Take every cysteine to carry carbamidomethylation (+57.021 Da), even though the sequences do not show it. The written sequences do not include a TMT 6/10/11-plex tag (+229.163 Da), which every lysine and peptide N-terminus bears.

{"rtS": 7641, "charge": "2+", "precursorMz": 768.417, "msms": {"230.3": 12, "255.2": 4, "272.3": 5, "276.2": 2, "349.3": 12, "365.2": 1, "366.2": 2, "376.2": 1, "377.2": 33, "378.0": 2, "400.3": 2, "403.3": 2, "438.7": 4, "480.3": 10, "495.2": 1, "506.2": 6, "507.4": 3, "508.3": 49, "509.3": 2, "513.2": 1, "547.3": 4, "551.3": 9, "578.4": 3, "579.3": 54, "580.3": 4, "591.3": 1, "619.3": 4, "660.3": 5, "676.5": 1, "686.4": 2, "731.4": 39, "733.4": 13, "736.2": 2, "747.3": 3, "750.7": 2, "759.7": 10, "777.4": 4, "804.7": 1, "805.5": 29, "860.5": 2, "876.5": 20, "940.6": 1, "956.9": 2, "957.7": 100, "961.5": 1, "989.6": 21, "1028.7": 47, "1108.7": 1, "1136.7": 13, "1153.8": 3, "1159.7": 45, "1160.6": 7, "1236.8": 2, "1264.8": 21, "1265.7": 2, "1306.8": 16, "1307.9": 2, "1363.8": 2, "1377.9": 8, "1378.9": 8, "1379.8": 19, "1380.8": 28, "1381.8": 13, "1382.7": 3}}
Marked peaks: 272.3 (y2 +PR); 400.3 (y3 +Q); 547.3 (y4 +F); 660.3 (y5 +L); 731.4 (y6 +A); 860.5 (y7 +E); 957.7 (y8 +P); 1028.7 (y9 +A); 1159.7 (y10 +M); 377.2 (b1 +F); 508.3 (b2 +M); 579.3 (b3 +A); 805.5 (b5 +PE); 876.5 (b6 +A); 989.6 (b7 +L); 1136.7 (b8 +F); 1264.8 (b9 +Q); 255.2 (y2-NH3); 349.3 (a1); 480.3 (a2); 551.3 (a3); 777.4 (a5); 759.7 (precursor-H2O++); 509.3 (b2 iso1); 580.3 (b3 iso1); 1160.6 (y10 iso1); 1265.7 (b9 iso1)
Sequences that fit:
1) FMAPEALFQPR [0.99]
Modified residues: only the fixed ones
Molecular formula: C69[13C]4H111N16[15N]O17S
Theoretical neutral mass: 1534.8169 Da
Share of listed intensity explained: 75%
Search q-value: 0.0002
Protein match: Actin-related protein 2 (PAPYR_10373, A0ABQ8U604)
Residues: 271-281
Protein's organism: Paratrimastix pyriformis
Order not shown by the fragments: P10-R11

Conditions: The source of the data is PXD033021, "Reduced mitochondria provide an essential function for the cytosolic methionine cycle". The specimen is from Paratrimastix pyriformis. Conditions of this sample: material: cells; tmt channels: differential centrifugation subcellular fractions (LOPIT). enzyme=trypsin. These are CID spectra acquired on Orbitrap Fusion. Expect fragment mass errors of up to 0.5 m/z.